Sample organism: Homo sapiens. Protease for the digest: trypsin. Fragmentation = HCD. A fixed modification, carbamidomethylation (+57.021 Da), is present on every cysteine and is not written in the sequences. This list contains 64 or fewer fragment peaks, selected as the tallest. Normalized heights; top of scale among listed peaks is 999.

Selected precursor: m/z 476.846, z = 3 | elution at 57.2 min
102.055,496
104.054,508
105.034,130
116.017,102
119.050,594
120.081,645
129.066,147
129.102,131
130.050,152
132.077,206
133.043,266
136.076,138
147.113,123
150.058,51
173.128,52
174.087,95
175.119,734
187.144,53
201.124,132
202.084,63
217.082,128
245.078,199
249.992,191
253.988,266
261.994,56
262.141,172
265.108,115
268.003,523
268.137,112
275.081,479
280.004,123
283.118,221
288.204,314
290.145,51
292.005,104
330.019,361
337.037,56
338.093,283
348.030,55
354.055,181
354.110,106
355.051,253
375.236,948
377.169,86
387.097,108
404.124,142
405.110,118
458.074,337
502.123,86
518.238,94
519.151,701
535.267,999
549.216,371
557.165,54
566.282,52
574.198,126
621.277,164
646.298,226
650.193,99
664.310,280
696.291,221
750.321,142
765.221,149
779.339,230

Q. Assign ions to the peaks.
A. 175.12: y(1) +R, 288.20: y(2) +I, 375.24: y(3) +S, 535.27: y(4) +C, 268.14: y(4)^2, 664.31: y(5) +E, 779.34: y(6) +D, 275.08: b(2) +NC, 404.12: b(3) +E, 519.15: b(4) +D, 650.19: b(5) +M, 765.22: b(6) +D, 518.24: y(4)-NH3, 646.30: y(5)-H2O, 387.10: b(3)-NH3, 502.12: b(4)-NH3, 173.13: int SI-CO, 201.12: int SI, 217.08: int ED-CO, 245.08: int ED, 405.11: int CED, 102.06: imm. E, 104.05: imm. M, 133.04: imm. C(cam)

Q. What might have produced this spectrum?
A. NCEDMDECSIR (prob. 0.99)

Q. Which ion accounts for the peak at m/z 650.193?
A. The peak at m/z 650.193 is the ion b(5), which here means the first 5 residues (NCEDM), charge 1+.

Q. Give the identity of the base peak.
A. At m/z 535.267: y(4), corresponding to the last 4 residues (CSIR), charge 1+.

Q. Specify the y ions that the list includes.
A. y1, y2, y3, y4, y5 and y6.

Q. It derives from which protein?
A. Fibrillin-1 (FBN1, P35555), residues 569 to 579.